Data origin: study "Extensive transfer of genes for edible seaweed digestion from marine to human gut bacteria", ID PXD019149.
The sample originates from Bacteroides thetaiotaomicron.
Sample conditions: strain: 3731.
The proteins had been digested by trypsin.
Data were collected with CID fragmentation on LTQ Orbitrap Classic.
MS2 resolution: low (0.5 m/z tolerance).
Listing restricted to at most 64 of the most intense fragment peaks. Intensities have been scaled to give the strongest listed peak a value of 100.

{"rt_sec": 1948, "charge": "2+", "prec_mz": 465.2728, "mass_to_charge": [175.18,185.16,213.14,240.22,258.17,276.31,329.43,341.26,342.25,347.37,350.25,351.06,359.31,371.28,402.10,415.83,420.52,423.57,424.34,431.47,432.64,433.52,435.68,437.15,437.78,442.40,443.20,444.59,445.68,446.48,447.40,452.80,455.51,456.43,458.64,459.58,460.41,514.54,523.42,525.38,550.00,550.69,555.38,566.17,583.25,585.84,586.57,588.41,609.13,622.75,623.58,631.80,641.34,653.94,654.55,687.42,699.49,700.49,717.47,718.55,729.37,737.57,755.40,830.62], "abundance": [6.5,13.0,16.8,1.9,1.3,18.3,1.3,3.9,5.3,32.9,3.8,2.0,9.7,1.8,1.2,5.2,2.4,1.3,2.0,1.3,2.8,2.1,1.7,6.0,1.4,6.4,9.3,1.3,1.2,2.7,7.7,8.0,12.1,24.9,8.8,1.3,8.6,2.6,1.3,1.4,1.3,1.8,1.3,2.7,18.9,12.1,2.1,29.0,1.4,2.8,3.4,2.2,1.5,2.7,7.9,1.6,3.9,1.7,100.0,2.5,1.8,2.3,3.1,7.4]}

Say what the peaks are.
y1 175.18
y2 276.31
y3 347.37
y4 460.41
y5 588.41
y6 717.47
y6²⁺ 359.31
y7 830.62
y7²⁺ 415.83
b2 213.14
b3 342.25
b5 583.25
b6 654.55
b7 755.40
y4-NH3 443.20
y6-H2O 699.49
b7-H2O 737.57
a2 185.16
prec-H2O²⁺ 456.43
y6 isotope 718.55

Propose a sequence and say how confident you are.
VLEQIATR
Estimated probability: 99%